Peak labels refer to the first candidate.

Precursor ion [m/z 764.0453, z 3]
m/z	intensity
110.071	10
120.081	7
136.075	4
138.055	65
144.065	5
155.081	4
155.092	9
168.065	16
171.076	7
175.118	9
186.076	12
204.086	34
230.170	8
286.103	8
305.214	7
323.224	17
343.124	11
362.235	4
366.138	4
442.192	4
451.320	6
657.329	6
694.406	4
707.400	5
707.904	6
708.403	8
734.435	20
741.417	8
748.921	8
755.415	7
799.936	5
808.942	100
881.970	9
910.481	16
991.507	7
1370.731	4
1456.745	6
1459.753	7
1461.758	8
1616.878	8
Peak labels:
175.118,y1 +R
362.235,b1 +[+304.2071]-G
138.055,HexNAc fragment
144.065,HexNAc fragment
168.065,HexNAc-2H2O
186.076,HexNAc-H2O
204.086,HexNAc
366.138,HexHexNAc
707.400,Y0++
808.942,Y1++
881.970,Y1+Fuc++
910.481,Y2++
991.507,Y3++
1616.878,Y1
136.075,Imm-Y
305.214,whole tag
707.904,Y0++ iso1
708.403,Y0++ iso2
Call: [+304.2071]-GSLSYLN[+876.3223]VTR - high, 90%
Calculated mass: 2289.1171 Da | Precursor error: -1.3 ppm | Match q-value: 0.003 | Stretches of unproven order: S2-T9

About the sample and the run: Sample origin: Homo sapiens. The sample was digested using trypsin. Spectra were recorded on Orbitrap Exploris 480 using HCD fragmentation.